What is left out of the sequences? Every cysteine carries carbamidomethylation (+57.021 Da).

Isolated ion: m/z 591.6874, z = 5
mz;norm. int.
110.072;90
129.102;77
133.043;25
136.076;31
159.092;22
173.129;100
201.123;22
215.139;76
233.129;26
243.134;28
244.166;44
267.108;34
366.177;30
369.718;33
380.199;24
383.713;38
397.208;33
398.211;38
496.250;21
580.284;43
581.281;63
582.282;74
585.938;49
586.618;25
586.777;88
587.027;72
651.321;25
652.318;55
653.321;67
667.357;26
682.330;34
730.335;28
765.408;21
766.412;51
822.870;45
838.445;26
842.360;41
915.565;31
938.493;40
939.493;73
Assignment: SISHNKVPYYINHQTQTTCWDHPK (0.90)
Mods: only the fixed ones | Chemical formula: C131H192N38O39S | Monoisotopic mass: 2953.3930 Da | Mass error: +2.6 ppm | Matched intensity: 39% | Bonds covered: 8 of 23 | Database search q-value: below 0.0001 | Measured neutral mass: 2953.401 Da | Order not shown by the fragments: S1-I2, S3-K6, P8-Y10, I11-T18, D21-H22, P23-K24
Peak annotations:
ion	m/z
a2	173.129
immonium H	110.072
y1-18	129.102
b7	766.412
y2	244.166
y6	842.360
b7^2	383.713
y5	682.330
b10^3	397.208
immonium Y	136.076
y17^3	730.335
b6	667.357
immonium C(cam)	133.043
b2	201.123
immonium W	159.092
y4	496.250

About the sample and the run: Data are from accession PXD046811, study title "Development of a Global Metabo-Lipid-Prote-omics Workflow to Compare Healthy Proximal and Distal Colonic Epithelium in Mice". The biological source of the sample is Mus musculus. Conditions of this sample: genotype: wild type; health: healthy. The protein sample was treated with trypsin for digestion. Fragmentation: HCD; instrument: Q Exactive HF-X.